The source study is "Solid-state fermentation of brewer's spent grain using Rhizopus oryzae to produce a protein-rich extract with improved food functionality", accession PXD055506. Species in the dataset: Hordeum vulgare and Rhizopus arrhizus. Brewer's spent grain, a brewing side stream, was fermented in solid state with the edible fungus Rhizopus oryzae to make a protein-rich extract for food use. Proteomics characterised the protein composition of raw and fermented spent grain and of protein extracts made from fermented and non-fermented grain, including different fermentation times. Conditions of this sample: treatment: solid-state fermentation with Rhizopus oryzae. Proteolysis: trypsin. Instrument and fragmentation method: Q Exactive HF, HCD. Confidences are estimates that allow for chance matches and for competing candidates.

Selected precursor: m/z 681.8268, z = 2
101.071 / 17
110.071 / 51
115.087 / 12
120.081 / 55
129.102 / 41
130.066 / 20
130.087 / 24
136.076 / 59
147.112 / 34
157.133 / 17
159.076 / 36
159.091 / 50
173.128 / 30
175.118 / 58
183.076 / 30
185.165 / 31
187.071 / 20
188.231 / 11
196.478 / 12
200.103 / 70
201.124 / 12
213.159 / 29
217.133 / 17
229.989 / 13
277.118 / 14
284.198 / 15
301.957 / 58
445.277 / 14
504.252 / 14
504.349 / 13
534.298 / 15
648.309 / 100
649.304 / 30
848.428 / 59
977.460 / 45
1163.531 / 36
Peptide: AQWESLPFNDR
Est. probability: 0.99
Close rivals: none
Molecular formula: C61H87N17O19; Error: +1.9 ppm; Share of listed intensity explained: 48%; Cleavages seen: 5 of 10; Neutral mass: 1361.639 Da
Explained peaks:
101.071 / 17 Imm-Q
110.071 / 51 n/a
115.087 / 12 n/a
120.081 / 55 Imm-F
129.102 / 41 n/a
130.066 / 20 n/a
130.087 / 24 n/a
136.076 / 59 n/a
147.112 / 34 n/a
157.133 / 17 n/a
159.076 / 36 n/a
159.091 / 50 Imm-W
173.128 / 30 int(SL-28)
175.118 / 58 y_1
183.076 / 30 b_2-17
185.165 / 31 n/a
187.071 / 20 n/a
188.231 / 11 n/a
196.478 / 12 n/a
200.103 / 70 b_2
201.124 / 12 int(SL)
213.159 / 29 n/a
217.133 / 17 n/a
229.989 / 13 n/a
277.118 / 14 n/a
284.198 / 15 n/a
301.957 / 58 n/a
445.277 / 14 n/a
504.252 / 14 n/a
504.349 / 13 n/a
534.298 / 15 n/a
648.309 / 100 y_5
649.304 / 30 n/a
848.428 / 59 y_7
977.460 / 45 y_8
1163.531 / 36 y_9